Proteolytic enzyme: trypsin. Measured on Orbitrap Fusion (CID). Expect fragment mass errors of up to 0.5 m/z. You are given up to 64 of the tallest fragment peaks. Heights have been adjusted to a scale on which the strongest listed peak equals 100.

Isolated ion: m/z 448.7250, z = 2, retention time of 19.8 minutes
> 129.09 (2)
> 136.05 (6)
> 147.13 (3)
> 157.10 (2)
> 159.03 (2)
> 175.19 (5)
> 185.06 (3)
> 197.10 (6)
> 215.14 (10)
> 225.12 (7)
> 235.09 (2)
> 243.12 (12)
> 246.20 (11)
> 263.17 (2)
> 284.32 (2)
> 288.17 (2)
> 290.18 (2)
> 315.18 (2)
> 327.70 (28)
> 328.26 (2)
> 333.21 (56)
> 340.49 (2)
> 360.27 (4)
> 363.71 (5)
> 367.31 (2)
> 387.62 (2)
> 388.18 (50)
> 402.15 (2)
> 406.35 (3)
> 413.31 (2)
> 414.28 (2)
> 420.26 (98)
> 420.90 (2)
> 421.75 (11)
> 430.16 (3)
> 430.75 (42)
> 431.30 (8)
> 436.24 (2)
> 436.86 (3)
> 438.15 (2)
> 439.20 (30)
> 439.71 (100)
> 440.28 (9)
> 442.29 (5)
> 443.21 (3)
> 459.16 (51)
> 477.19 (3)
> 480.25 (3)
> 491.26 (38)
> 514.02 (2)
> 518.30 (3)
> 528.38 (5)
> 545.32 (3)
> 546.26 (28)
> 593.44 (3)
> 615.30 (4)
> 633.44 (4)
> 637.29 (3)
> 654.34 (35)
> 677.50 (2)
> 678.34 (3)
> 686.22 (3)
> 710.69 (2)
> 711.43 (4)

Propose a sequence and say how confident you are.
EIYASSAR, high

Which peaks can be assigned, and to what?
immonium Y = 136.05, y1 = 175.19, a2 = 215.14, b2-H2O = 225.12, b2 = 243.12, y2 = 246.20, y6^2 = 327.70, y3 = 333.21, b3-H2O = 388.18, y4-H2O = 402.15, b3 = 406.35, y4 = 420.26, p-H2O^2 = 439.71, b4-H2O = 459.16, b4 = 477.19, y5 = 491.26, b5-H2O = 546.26, y6-NH3 = 637.29, y6 = 654.34

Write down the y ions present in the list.
y1, y2, y3, y4, y5 and y6.